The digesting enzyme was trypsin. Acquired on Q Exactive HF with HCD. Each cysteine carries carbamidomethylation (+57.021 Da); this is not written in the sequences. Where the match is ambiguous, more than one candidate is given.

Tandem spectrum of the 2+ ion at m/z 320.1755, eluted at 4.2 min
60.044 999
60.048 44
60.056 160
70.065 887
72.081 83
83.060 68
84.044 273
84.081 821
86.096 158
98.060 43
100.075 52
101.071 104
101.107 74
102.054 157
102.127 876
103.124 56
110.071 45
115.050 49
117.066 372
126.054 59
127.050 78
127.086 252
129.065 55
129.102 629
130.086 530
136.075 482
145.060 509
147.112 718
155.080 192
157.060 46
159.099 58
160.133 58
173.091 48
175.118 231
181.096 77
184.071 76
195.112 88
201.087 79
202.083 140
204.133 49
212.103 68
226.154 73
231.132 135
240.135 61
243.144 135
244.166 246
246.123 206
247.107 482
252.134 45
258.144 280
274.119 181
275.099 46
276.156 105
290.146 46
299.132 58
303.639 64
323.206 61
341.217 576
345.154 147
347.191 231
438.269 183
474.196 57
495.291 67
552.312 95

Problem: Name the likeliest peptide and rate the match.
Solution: SGGPPPK (99%)

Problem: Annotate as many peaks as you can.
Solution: a1 at 60.044, P immonium at 70.065, K-NH3 immonium at 84.081, K immonium at 101.107, int GG at 115.050, a2 at 117.066, b2-H2O at 127.050, int GP-CO at 127.086, y1-H2O at 129.102, y1-NH3 at 130.086, b2 at 145.060, y1 at 147.112, int GP at 155.080, b3-H2O at 184.071, int PP at 195.112, b3 at 202.083, int GGP at 212.103, y2-H2O at 226.154, y2 at 244.166, int GPP at 252.134, b4 at 299.132, y3-H2O at 323.206, y3 at 341.217, y4 at 438.269, y5 at 495.291, y6 at 552.312

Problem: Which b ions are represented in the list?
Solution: b2, b3 and b4.

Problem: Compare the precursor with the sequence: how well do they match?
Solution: Expected m/z 320.1767; deviation -3.6 ppm.